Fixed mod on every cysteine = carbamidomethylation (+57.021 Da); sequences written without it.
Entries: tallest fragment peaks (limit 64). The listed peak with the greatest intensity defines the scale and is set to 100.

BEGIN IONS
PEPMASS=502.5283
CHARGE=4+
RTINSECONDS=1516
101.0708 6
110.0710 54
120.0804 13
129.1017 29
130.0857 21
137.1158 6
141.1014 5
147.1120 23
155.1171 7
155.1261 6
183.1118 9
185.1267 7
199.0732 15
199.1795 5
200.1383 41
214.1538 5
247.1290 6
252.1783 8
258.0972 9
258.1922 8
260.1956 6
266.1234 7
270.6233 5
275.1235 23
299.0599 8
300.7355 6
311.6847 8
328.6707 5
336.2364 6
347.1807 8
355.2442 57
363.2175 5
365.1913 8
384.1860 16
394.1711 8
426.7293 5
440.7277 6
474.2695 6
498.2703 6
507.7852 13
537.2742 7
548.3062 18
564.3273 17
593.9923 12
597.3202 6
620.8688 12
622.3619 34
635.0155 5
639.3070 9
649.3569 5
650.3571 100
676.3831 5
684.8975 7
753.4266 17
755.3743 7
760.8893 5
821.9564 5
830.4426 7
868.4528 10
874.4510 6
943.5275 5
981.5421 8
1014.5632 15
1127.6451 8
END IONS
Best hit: NIHHHQILAINRGENLK 99%
Calculated mass: 2006.0922 Da
Error: -4.0 ppm
Share of listed intensity explained: 51%
Bond coverage: 11 of 16
Protein's organism: Homo sapiens
Peak identities: 147.1120 y1; 260.1956 y2; 830.4426 y7; 943.5275 y8; 1014.5632 y9; 507.7852 y9++; 1127.6451 y10; 564.3273 y10++; 620.8688 y11++; 684.8975 y12++; 753.4266 y13++; 821.9564 y14++; 548.3062 y14+++; 593.9923 y15+++; 365.1913 b3; 639.3070 b5; 384.1860 b6++; 440.7277 b7++; 874.4510 b15++; 129.1017 y1-H2O; 130.0857 y1-NH3; 676.3831 y12-NH3++; 347.1807 b3-H2O; 200.1383 a2; 498.2703 precursor-NH3++++; 185.1267 int LA; 247.1290 int HH-CO; 266.1234 int HQ; 275.1235 int HH; 101.0708 imm. Q; 110.0710 imm. H

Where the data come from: In terms of species, the sample is from Homo sapiens. Sample details: strain: HEK293; material: cells; method: SILAC labelling; fraction: 09. The proteins had been digested by trypsin. Fragmentation was carried out by HCD.